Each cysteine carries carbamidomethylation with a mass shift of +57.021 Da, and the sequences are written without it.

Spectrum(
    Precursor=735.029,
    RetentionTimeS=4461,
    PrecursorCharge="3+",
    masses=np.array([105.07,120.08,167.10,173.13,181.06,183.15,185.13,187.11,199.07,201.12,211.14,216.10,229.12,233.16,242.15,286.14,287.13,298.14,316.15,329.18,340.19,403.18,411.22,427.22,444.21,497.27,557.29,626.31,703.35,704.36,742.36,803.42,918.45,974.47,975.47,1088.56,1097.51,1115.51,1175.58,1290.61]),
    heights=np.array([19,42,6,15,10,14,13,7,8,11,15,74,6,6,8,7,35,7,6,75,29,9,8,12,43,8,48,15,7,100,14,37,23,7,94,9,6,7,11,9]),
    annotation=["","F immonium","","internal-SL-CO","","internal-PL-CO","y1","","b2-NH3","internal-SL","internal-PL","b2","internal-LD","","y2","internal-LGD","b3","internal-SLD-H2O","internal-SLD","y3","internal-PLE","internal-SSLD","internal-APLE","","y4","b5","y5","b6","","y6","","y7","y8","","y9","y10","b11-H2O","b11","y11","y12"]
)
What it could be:
1. SQAPLESSLDSLGDVFLDSGR[Label:13C(6)15N(4)] | 0.99
Theoretical neutral mass: 2202.0680 Da | Bonds covered: 16 of 20

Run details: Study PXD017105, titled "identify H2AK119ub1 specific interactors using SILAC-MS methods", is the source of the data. Taxonomy: Homo sapiens. Experimental condition: strain: HEK293T; material: nuclear extract pull-down; extract: mononucleosome pull-down, in-gel digest; bait: H2AK119ub1 mononucleosome and unmodified H2A mononucleosome mixed. The peptides come from proteins digested with trypsin. The peptide ions were fragmented by HCD; the mass spectrometer was Q Exactive.